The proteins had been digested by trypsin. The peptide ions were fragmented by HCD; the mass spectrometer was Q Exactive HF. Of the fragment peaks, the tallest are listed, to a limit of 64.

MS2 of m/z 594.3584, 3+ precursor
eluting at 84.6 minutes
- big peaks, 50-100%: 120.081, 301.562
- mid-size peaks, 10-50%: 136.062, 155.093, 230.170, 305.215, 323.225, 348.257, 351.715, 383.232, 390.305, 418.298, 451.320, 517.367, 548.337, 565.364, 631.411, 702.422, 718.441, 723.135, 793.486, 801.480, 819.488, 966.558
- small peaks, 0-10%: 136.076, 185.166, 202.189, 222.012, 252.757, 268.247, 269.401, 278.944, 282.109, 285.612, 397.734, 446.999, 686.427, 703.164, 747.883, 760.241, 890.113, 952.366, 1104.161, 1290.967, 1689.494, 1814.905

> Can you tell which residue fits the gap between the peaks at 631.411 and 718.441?
Measured gap 87.030 versus residue mass 87.032: a match to serine (S).

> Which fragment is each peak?
immonium F 120.081
tag ion 305.215
y3^2 351.715
a1 390.305
b1 418.298
y1 451.320
b2 517.367
y2-NH3 548.337
y2 565.364
b3 631.411
y3 702.422
b4 718.441
b5-H2O 801.480
b5 819.488
b6 966.558

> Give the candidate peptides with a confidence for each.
{"[TMTpro]-LVNSTFLHNK[TMTpro]": "very high, 99%"}

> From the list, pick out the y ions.
y1, y2 and y3.